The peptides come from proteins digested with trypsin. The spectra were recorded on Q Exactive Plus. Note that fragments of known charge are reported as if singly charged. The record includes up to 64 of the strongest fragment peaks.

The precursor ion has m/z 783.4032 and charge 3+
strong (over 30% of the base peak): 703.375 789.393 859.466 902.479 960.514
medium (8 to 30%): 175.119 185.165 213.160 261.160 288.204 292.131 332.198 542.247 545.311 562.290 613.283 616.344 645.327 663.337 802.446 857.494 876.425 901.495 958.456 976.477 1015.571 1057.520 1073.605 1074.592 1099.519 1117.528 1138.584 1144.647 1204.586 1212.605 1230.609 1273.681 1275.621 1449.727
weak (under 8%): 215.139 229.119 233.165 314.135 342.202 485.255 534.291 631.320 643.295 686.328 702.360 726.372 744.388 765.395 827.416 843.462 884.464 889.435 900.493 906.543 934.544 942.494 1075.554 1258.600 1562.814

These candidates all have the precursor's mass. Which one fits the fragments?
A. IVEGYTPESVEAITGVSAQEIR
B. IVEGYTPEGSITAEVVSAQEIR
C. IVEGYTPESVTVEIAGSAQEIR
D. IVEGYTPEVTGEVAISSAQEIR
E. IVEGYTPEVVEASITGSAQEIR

The answer is A. Matches among the b and y ions: 19 for A, 12 for B, 12 for C, 12 for D and 11 for E.

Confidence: 0.99
Peak labels: 175.119 [y1], 185.165 [a2], 213.160 [b2], 215.139 [int. IT], 229.119 [int. VE], 288.204 [y2], 314.135 [int. PES], 342.202 [b3], 534.291 [a5], 542.247 [int. PESVE], 545.311 [y4], 562.290 [b5], 613.283 [int. PESVEA], 616.344 [y5], 645.327 [b6-H2O], 663.337 [b6], 703.375 [y6], 802.446 [y7], 859.466 [y8], 889.435 [b8], 942.494 [y9-H2O], 958.456 [b9-H2O], 960.514 [y9], 976.477 [b9], 1057.520 [b10-H2O], 1073.605 [y10], 1144.647 [y11], 1204.586 [b11], 1273.681 [y12], 1275.621 [b12]